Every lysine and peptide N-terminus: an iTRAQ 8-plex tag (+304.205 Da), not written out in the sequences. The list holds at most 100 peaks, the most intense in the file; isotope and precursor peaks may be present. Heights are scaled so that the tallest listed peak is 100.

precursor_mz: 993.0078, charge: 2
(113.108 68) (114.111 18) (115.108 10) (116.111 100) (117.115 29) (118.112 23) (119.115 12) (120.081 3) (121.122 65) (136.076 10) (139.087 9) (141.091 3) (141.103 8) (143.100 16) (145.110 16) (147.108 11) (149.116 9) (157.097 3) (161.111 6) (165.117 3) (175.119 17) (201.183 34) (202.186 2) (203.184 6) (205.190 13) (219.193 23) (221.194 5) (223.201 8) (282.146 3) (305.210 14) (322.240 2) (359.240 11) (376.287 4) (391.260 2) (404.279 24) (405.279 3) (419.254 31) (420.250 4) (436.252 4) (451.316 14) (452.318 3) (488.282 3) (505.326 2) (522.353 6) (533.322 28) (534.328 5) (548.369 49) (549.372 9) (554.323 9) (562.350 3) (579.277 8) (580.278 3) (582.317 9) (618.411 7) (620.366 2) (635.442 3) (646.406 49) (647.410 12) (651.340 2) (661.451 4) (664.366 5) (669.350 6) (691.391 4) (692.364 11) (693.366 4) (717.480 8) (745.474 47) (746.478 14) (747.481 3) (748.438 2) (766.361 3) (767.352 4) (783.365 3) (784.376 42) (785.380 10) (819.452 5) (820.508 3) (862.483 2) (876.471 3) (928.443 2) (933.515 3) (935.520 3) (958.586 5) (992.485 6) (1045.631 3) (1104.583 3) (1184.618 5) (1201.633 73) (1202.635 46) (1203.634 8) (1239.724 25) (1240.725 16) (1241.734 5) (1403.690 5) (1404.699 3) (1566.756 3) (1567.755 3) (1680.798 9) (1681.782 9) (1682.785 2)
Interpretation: NYSDPGNANFLEAIR
Reliability: near certain
Modified residues: only the fixed ones
Chemical formula: C80[13C]7H133N24[15N]O28
Calculated mass: 1983.9957 Da
Precursor mass error: +2.7 ppm
Intensity explained: 48%
Order not fixed by the main ion series: G6-N7, F10-L11, A13-I14
Peak annotations:
116.111	reporter
1201.633	y11
113.108	reporter
121.122	reporter
784.376	b4
419.254	b1
117.115	reporter
118.112	reporter
114.111	reporter
175.119	y1
305.210	cleaved tag
119.115	reporter
359.240	y3
136.076	imm(Y)
115.108	reporter
785.380	b4 isotope
582.317	b2
1680.798	b13-NH3
554.323	a2
669.350	b3
1184.618	y11-NH3
1403.690	y13
767.352	b4-NH3
1566.756	y14
933.515	y8
766.361	b4-H2O
488.282	y4
1567.755	y14 isotope
1404.699	y13 isotope
1104.583	y10
748.438	y6
862.483	y7
391.260	a1
651.340	b3-H2O
Further peaks fit a co-eluting peptide: TGVEQGPTAGYLAESQNFGQLAK [z=3] - y1 451.316, y2 522.353, b3 562.350, y3 635.442, b4 691.391, b5 819.452, b6 876.471, b10 1202.635

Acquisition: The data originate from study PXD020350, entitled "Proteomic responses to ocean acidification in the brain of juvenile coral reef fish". Species of origin: Acanthochromis polyacanthus. Protein cleavage by trypsin. Instrument of acquisition: Q Exactive HF.